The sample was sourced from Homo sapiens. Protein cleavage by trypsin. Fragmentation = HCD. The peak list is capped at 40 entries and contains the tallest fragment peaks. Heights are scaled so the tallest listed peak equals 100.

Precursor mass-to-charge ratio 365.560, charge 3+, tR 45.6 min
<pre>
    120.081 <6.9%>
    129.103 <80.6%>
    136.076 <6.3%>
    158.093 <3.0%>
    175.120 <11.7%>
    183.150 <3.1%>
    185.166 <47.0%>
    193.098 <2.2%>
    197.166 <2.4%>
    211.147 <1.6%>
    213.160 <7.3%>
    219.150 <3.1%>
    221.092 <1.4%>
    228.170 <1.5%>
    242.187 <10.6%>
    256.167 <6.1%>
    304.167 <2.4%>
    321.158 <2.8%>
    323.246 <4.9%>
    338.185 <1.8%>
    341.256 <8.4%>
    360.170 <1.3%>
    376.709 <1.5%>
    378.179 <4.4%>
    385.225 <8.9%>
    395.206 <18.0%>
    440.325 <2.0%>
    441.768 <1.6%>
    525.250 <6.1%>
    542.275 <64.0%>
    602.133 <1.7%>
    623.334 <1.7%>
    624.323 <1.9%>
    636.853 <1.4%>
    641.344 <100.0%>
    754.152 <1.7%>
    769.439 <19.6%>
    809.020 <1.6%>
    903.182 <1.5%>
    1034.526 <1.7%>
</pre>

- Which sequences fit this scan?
  - LVLKVFGYR (90%)

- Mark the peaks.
  120.081 (imm. F), 136.076 (imm. Y), 158.093 (y1-NH3), 175.120 (y1), 185.166 (a2), 193.098 (GY-CO internal), 213.160 (b2), 221.092 (GY internal), 228.170 (KV internal), 242.187 (LK internal), 304.167 (VFG internal), 321.158 (y2-NH3), 338.185 (y2), 341.256 (VLK internal), 376.709 (y6-NH3²⁺), 378.179 (y3-NH3), 385.225 (y6²⁺), 395.206 (y3), 440.325 (VLKV internal), 441.768 (y7²⁺), 525.250 (y4-NH3), 542.275 (y4), 624.323 (y5-NH3), 641.344 (y5), 769.439 (y6)

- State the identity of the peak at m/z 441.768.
  mz=441.768; ion=y7²⁺; description=the last 7 residues (LKVFGYR), charge 2+

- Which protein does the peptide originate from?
  7-alpha-hydroxycholest-4-en-3-one 12-alpha-hydroxylase (CYP8B1, Q9UNU6), residues 106 to 114.